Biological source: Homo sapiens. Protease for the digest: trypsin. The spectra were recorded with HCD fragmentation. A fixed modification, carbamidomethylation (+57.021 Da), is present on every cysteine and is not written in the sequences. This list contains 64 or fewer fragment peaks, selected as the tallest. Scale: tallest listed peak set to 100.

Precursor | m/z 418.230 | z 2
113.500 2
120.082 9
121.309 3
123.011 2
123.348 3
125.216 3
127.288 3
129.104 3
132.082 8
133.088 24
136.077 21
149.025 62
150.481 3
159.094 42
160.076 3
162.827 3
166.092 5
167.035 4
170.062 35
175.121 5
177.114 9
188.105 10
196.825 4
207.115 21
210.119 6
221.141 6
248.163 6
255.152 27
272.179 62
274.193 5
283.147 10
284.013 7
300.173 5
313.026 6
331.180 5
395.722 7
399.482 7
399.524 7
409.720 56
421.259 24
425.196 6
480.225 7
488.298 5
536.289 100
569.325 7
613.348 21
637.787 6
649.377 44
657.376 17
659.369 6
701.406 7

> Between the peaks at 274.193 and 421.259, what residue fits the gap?
The gap amounts to 147.066; the matching residue is phenylalanine (F) at residue mass 147.068.

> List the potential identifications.
WIDFVR
Conf.: 90%
Other contenders: none close

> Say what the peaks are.
  175.121 y1+
  274.193 y2+
  421.259 y3+
  536.289 y4+
  649.377 y5+
  300.173 b2+
  272.179 a2+
  409.720 parent-NH3++
  120.082 immonium F
  159.094 immonium W

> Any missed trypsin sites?
Zero.

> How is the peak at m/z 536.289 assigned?
The signal at m/z 536.289 is annotated y4+: the last 4 residues (DFVR), charge 1+.

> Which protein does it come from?
Lupus La protein (SSB, P05455), residues 261 to 266.